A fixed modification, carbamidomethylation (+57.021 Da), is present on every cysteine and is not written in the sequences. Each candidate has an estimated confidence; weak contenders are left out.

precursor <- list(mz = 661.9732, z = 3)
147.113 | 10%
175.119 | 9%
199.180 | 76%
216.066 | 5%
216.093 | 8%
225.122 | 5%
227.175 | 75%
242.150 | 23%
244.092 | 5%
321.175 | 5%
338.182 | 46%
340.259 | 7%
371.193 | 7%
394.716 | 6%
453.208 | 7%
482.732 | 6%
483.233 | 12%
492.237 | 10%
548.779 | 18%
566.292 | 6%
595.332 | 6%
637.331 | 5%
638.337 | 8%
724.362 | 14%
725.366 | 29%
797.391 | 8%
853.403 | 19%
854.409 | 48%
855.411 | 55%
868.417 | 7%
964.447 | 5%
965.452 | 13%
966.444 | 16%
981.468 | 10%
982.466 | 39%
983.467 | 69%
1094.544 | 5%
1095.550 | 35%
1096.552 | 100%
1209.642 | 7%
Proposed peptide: ETGGEEWVLDASDSPVHR
How sure: 90%
Lower-ranked matches: -
Elemental formula: C84H126N24O32
Monoisotopic mass: 1982.8970 Da
Explained intensity: 32%
Bond coverage: 6 of 17
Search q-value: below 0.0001
Protein: Myosin IXB (MYO9B, E1BNV7)
Residues the ladder does not order: E1-V8, S12-D13, S14-H17
Peak identities: 175.119 is y1 +R | 595.332 is y5 | 797.391 is y7 +SD | 868.417 is y8 +A | 983.467 is y9 +D | 492.237 is y9^2+ | 1096.552 is y10 +L | 548.779 is y10^2+ | 965.452 is y9-18 | 966.444 is y9-17 | 483.233 is y9-18^2+

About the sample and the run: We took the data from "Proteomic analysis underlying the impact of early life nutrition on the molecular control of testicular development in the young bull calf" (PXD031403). Source species: Bos taurus. Recorded for this sample: material: testes parenchyma. enzyme=trypsin. Spectra were recorded on Q Exactive using HCD fragmentation.